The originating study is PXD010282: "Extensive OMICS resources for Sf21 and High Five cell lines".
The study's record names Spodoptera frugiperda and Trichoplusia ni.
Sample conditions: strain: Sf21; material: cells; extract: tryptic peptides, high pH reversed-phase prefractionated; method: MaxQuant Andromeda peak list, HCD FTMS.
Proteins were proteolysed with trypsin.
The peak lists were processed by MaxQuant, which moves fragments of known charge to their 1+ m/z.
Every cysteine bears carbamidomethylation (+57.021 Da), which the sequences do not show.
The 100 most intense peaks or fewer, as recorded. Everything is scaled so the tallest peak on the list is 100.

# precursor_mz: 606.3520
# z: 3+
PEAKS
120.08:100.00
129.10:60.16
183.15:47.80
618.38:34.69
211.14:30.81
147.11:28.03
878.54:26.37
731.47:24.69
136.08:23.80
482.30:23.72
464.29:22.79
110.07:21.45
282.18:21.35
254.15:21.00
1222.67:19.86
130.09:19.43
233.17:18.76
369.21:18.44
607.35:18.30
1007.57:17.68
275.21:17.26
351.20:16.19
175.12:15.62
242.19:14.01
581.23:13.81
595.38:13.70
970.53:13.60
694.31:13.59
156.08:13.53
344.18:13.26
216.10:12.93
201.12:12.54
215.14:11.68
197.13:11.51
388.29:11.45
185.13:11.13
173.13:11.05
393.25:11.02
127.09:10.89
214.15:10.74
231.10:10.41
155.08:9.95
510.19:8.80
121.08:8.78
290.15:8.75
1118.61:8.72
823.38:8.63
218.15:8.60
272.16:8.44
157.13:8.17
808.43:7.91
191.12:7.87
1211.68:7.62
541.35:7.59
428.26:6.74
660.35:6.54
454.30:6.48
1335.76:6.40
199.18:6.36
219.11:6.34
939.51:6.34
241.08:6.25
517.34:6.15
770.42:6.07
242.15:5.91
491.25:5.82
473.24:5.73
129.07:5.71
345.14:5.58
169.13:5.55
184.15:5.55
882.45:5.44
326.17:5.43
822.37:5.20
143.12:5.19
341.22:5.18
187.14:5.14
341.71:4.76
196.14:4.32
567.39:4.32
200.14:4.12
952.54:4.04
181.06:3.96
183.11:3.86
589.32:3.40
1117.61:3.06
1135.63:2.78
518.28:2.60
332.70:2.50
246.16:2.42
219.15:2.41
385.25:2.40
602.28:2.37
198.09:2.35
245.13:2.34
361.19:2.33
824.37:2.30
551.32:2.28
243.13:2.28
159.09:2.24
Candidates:
#1 PLASILSQEFITELKK | 0.99
Modified residues: none
Elemental formula: C84H141N19O25
Theoretical neutral mass: 1816.0346 Da
Precursor error: -0.2 ppm
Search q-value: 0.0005
Protein match: Uncharacterized protein LOC118276642 (LOC118276642, A0A9R0DYB3)
Protein positions: 726-741
Order not shown by the fragments: P1-L2
Peak labels: 120.08 = F immonium; 121.08 = F immonium iso1; 129.10 = y1-H2O; 130.09 = y1-NH3; 147.11 = y1; 157.13 = internal LA-CO; 173.13 = internal SI-CO; 183.11 = internal SI-H2O; 183.15 = a2; 184.15 = a2 iso1; 185.13 = internal LA; 187.14 = internal IT-CO; 197.13 = internal IT-H2O; 198.09 = internal SQ-H2O; 201.12 = internal SI; 211.14 = b2; 215.14 = internal IT; 216.10 = internal SQ; 231.10 = internal TE; 242.19 = internal LK; 243.13 = internal EL; 254.15 = internal LAS-H2O; 272.16 = internal LAS; 275.21 = y2; 282.18 = b3; 326.17 = internal ITE-H2O; 341.22 = a4; 344.18 = internal ITE; 345.14 = internal SQE; 351.20 = b4-H2O; 369.21 = b4; 385.25 = internal LASI; 388.29 = y3; 454.30 = a5; 464.29 = b5-H2O; 482.30 = b5; 491.25 = internal EFIT; 517.34 = y4; 567.39 = a6; 595.38 = b6; 618.38 = y5; 731.47 = y6; 878.54 = y7; 1007.57 = y8; 1118.61 = y9-NH3; 1135.63 = y9; 1222.67 = y10; 1335.76 = y11